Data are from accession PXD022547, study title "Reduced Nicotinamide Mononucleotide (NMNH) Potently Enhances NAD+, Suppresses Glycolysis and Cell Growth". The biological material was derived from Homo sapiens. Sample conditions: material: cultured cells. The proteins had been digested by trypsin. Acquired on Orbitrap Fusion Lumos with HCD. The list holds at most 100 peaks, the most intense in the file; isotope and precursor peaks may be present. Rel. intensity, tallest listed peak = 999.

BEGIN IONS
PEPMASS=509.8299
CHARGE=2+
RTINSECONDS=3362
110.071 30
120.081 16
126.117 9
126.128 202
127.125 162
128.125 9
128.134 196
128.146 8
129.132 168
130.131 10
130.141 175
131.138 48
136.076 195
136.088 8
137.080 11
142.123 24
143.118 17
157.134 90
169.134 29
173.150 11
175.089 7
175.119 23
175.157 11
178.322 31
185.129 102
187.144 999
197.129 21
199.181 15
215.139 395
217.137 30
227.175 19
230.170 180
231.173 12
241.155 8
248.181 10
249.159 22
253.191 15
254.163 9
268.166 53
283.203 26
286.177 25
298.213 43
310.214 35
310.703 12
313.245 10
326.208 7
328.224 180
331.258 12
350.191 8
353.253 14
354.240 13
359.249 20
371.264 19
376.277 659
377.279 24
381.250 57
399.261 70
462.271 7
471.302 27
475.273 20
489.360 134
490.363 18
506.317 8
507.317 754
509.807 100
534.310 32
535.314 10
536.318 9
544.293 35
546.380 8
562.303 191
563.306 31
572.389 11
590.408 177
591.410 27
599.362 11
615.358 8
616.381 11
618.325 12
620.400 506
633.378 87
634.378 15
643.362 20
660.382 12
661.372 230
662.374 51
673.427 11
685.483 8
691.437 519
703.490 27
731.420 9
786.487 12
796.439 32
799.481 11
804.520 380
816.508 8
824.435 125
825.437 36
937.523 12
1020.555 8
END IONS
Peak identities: 187.144 (a2) | 507.317 (y2) | 376.277 (y1) | 691.437 (y4) | 620.400 (y3) | 215.139 (b2) | 804.520 (y5) | 126.128 (reporter ion) | 128.134 (reporter ion) | 328.224 (b3) | 230.170 (intact tag) | 130.141 (reporter ion) | 129.132 (reporter ion) | 127.125 (reporter ion) | 185.129 (internal-LA) | 157.134 (internal-LA-CO) | 399.261 (b4) | 381.250 (b4-H2O) | 131.138 (reporter ion) | 298.213 (internal-ILA) | 310.214 (b3-H2O) | 377.279 (y1 isotope) | 197.129 (b2-H2O) | 359.249 (y1-NH3) | 371.264 (a4) | 227.175 (internal-IL) | 199.181 (internal-IL-CO) | 231.173 (intact tag isotope) | 673.427 (y4-H2O) | 130.131 (reporter ion) | 128.125 (reporter ion) | 126.117 (reporter ion)
Sequence: TILALMK(+229.16) [98%]
Elemental formula: C44[13C]4H88N9[15N]O11S; Monoisotopic mass: 1017.6459 Da; Explained intensity: 73%; Source protein: Annexin A11 (ANXA11, P50995); Protein positions: 265-271; Taxon: Homo sapiens; Precursor neutral mass: 1017.645 Da